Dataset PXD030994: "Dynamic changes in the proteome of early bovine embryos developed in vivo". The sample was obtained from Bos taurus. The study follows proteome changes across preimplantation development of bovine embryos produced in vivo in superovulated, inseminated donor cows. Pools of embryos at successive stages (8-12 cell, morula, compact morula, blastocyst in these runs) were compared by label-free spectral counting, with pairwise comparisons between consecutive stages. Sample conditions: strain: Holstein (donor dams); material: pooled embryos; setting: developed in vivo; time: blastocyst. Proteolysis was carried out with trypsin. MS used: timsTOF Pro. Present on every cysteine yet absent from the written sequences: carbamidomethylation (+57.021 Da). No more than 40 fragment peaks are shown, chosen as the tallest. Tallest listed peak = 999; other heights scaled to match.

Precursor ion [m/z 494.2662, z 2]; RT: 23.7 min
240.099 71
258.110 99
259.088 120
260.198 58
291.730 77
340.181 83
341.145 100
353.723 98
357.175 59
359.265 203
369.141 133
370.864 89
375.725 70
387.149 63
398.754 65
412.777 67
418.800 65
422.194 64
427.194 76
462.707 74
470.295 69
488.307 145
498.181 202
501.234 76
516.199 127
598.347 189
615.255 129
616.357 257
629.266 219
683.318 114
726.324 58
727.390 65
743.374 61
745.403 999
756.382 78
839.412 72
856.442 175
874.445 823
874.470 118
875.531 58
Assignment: LEEQEVLK
Confidence: firm
PTMs: none; Monoisotopic mass: 986.5284 Da; Precursor error: -10.7 ppm; Explained intensity: 60%; From protein: Bifunctional methylenetetrahydrofolate dehydrogenase/cyclohydrolase, mitochondrial (MTHFD2, Q0P5C2); Location: 334-341; Taxon: Bos taurus; Observed mass: 986.518 Da; Order taken from the database: L7-K8
What each peak is: 260.198 [y2], 359.265 [y3], 488.307 [y4], 616.357 [y5], 745.403 [y6], 874.445 [y7], 629.266 [b5], 470.295 [y4-H2O], 598.347 [y5-H2O], 727.390 [y6-H2O], 856.442 [y7-H2O], 259.088 [internal EE], 357.175 [internal QEV], 387.149 [internal EEQ]